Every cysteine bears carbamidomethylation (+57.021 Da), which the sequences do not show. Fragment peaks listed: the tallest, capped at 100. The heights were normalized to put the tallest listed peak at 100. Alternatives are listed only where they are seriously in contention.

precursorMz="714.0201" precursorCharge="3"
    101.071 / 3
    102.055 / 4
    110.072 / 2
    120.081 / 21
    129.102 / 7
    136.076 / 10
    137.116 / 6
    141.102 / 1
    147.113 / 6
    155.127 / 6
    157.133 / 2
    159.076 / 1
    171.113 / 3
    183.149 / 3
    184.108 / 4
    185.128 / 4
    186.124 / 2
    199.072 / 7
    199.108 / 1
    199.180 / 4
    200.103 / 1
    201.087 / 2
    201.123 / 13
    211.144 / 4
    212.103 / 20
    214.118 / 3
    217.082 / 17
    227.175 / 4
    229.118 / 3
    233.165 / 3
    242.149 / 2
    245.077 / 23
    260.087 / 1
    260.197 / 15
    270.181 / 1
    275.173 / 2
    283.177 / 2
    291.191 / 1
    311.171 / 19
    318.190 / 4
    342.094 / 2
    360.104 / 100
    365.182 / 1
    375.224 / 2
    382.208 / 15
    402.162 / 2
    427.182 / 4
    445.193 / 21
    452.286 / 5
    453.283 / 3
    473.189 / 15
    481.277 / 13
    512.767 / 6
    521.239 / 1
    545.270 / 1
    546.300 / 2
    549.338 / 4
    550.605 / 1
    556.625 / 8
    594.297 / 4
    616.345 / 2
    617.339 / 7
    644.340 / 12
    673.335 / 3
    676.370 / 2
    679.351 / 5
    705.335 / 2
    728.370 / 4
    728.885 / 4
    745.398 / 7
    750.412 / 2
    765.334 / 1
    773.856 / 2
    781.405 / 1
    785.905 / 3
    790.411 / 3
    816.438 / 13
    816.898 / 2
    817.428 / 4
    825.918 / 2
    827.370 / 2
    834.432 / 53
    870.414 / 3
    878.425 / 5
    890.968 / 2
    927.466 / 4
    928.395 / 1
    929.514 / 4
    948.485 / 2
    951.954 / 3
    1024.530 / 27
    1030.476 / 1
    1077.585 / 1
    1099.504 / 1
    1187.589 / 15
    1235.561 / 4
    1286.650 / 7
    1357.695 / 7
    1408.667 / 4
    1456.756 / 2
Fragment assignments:
102.055	imm(E)
110.072	imm(H)
129.102	y1-H2O
136.076	imm(Y)
147.113	y1
171.113	int VA
183.149	int IP-CO
184.108	int PN-CO
186.124	int NV-CO
201.123	int DI-CO
211.144	int IP
212.103	int PN
214.118	int NV
217.082	a2
229.118	int DI
245.077	b2
260.197	y2
270.181	int VAV
311.171	int PNV
342.094	b3-H2O
360.104	b3
375.224	y3
382.208	int PNVA
445.193	a4
473.189	b4
481.277	int PNVAV
512.767	y9(2+)
594.297	y10(2+)
644.340	int PNVAVY
676.370	y6
679.351	y12(2+)
728.885	y13(2+)
765.334	b7-H2O
785.905	y14(2+)
790.411	y7
825.918	y15-NH3(2+)
834.432	y15(2+)
890.968	y16(2+)
927.466	y8
948.485	y17(2+)
1024.530	y9
1099.504	b10-NH3
1187.589	y10
1286.650	y11
1357.695	y12
1456.756	y13
Sequence: N[Deamidated]EDIPNVAVYPHNGMIDLK, 99%
Formula: C94H146N24O31S; Error: +3.6 ppm; Protein's organism: Homo sapiens; Residues whose order the peaks leave open: N1-E2, G14-I16

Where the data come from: The sample was prepared from Homo sapiens. Experimental condition: material: cells; strain: 143B.TK- and its rho0 derivative (mixed); method: SILAC labelling, Q Exactive; silac mix: rho0 cells versus parental 143B.TK- cells. Proteins were cut into peptides with trypsin. These are HCD spectra.